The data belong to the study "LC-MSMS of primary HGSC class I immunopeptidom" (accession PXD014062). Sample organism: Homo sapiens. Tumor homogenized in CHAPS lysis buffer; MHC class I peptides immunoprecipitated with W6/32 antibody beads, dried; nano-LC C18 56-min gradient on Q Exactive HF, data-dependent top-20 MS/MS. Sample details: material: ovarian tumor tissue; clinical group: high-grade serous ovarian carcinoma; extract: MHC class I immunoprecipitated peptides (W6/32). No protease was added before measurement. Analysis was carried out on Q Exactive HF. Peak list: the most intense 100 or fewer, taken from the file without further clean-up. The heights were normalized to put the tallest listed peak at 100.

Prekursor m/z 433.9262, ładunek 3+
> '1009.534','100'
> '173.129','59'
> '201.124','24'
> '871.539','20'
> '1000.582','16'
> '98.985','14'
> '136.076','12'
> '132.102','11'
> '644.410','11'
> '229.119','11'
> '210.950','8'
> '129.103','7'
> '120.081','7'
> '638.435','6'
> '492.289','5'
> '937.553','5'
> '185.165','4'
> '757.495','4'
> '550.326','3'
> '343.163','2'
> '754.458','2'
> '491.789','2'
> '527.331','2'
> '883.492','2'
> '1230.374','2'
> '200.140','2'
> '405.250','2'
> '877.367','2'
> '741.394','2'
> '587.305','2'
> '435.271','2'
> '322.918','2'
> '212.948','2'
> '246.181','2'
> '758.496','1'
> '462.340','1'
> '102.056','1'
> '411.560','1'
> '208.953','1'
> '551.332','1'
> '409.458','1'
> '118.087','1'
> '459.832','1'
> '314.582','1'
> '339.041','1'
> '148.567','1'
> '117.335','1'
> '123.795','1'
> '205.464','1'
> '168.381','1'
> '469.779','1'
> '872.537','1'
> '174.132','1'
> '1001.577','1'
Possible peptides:
- SLVENIERLKV, probability 99%
Precursor error: +0.7 ppm | Cleavages seen: 7 of 10 | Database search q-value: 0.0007 | Source protein: Tripartite motif-containing protein 26 (TRIM26, Q12899) | Species: Homo sapiens | Observed mass: 1298.757 Da
Labelled peaks: [(102.06, "E immonium"), (118.09, "y1"), (173.13, "a2"), (174.13, "a2 isotope"), (201.12, "b2"), (246.18, "y2"), (343.16, "internal VEN"), (491.79, "y8-H2O++"), (527.33, "internal ERLK"), (550.33, "y9++"), (644.41, "y5"), (757.50, "y6"), (758.50, "y6 isotope"), (871.54, "y7"), (872.54, "y7 isotope"), (1000.58, "y8"), (1001.58, "y8 isotope")]